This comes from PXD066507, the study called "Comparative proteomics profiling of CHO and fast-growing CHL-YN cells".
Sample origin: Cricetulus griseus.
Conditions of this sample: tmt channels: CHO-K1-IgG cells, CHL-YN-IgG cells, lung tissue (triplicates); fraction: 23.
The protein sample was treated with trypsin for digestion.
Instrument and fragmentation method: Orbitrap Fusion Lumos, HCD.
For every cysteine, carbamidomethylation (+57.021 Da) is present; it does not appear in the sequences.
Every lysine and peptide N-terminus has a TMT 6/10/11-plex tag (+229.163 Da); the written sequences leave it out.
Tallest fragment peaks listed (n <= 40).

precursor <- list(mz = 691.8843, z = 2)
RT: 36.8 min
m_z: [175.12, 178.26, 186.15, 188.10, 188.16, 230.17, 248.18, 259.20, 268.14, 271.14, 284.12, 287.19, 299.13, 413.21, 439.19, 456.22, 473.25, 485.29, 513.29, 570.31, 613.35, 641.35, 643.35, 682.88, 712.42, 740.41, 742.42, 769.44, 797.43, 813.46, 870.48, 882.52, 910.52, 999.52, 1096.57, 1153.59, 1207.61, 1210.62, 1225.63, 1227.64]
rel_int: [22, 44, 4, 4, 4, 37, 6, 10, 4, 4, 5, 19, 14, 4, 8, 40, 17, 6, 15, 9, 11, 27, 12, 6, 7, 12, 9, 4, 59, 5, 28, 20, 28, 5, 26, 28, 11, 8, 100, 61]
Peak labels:
m/z 175.12: y1
m/z 230.17: whole tag
m/z 259.20: a1
m/z 284.12: internal PEG
m/z 287.19: b1
m/z 299.13: internal P[Oxidation]GQ
m/z 456.22: y4-NH3
m/z 473.25: y4
m/z 485.29: a3
m/z 513.29: b3
m/z 570.31: b4
m/z 613.35: a5
m/z 641.35: b5
m/z 643.35: y6
m/z 682.88: prec-H2O 2+
m/z 712.42: a6
m/z 740.41: b6
m/z 742.42: y7
m/z 769.44: a7
m/z 797.43: b7
m/z 813.46: y8
m/z 870.48: y9
m/z 882.52: a8
m/z 910.52: b8
m/z 999.52: y10
m/z 1096.57: y11
Putative IDs:
1) GPEGAVGLP[Oxidation]GQR - more likely than not
Neutral mass: 1381.754 Da